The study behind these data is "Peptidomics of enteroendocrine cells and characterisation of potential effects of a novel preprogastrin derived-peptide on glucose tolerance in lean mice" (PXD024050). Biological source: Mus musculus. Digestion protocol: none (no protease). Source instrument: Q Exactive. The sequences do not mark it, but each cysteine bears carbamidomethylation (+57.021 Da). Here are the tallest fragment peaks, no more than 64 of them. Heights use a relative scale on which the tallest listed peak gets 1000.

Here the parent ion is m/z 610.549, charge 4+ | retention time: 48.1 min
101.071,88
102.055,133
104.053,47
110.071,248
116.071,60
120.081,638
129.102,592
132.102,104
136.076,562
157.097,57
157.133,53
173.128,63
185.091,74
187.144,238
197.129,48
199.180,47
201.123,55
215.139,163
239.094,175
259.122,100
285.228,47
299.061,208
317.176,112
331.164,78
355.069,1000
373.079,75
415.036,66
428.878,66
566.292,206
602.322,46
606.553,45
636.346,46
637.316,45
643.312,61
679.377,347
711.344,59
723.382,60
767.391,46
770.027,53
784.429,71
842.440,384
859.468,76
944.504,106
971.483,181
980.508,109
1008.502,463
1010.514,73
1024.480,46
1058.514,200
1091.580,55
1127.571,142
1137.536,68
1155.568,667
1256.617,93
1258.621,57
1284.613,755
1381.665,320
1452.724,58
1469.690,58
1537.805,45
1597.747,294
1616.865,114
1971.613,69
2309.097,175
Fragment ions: {"y_1": 132.10, "y_4": 566.29, "y_5": 679.38, "y_6": 842.44, "y_7": 971.48, "y_8": 1058.51, "b_9": 1008.50, "b_10": 1155.57, "b_11": 1284.61, "b_11^3": 428.88, "b_12": 1381.67, "b_14": 1597.75, "b_19^3": 770.03, "b_7-NH3": 767.39, "b_9-CH4SO": 944.50, "b_10-CH4SO": 1091.58, "a_9": 980.51, "a_10": 1127.57, "a_11": 1256.62, "internal PS-CO": 157.10, "internal PS": 185.09, "imm(Q)": 101.07, "imm(E)": 102.06, "imm(M)": 104.05, "imm(H)": 110.07, "imm(F)": 120.08, "imm(Y)": 136.08}
Matches:
1. (-17.03)-QRAKVAM(+15.99)SHFEPSEYIRYDL (very strong)
PTMs: cyclisation to pyroglutamate on the N-terminus and oxidation on M7
Calculated mass: 2438.1689 Da
Share of listed intensity explained: 59%
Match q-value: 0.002
Taxon: Mus musculus
Order not fixed by the main ion series: Q1-H9, R17-D19